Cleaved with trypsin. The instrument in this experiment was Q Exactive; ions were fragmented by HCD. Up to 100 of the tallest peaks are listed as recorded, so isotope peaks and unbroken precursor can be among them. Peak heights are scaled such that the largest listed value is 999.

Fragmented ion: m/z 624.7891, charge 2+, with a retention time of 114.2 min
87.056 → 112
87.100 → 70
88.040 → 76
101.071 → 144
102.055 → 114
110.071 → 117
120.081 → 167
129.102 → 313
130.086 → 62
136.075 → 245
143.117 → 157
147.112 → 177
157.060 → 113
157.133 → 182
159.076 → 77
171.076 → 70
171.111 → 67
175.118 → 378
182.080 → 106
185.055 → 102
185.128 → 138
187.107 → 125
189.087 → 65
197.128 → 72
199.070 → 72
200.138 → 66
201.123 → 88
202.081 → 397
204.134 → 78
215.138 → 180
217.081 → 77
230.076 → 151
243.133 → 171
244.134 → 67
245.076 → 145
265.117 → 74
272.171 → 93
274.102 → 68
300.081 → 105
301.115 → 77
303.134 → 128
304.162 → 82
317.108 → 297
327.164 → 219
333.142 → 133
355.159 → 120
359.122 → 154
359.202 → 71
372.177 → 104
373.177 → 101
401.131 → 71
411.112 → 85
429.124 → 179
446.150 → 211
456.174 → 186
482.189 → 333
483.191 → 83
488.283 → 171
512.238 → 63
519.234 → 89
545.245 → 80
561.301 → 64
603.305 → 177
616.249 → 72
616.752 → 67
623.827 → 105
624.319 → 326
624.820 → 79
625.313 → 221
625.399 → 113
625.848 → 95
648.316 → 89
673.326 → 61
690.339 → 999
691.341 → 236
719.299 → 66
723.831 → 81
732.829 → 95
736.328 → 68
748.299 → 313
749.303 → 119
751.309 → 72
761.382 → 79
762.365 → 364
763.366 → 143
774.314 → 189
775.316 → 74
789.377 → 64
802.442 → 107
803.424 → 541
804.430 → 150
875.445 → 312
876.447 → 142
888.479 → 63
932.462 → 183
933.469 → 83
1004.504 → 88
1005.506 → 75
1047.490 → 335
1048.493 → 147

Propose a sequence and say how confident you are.
SNDEISDAIER
Confidence: 99%

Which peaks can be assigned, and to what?
175.118: y1; 304.162: y2; 488.283: y4; 603.305: y5; 690.339: y6; 803.424: y7; 932.462: y8; 1047.490: y9; 202.081: b2; 317.108: b3; 446.150: b4; 185.055: b2-NH3; 300.081: b3-NH3; 429.124: b4-NH3; 274.102: internal SDA; 87.056: N immonium; 88.040: D immonium; 102.055: E immonium; 691.341: y6 M+1; 804.430: y7 M+1; 933.469: y8 M+1; 1048.493: y9 M+1

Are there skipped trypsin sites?
Zero.

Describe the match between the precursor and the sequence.
Using the theoretical m/z of 624.7888, one obtains an error of +0.5 ppm.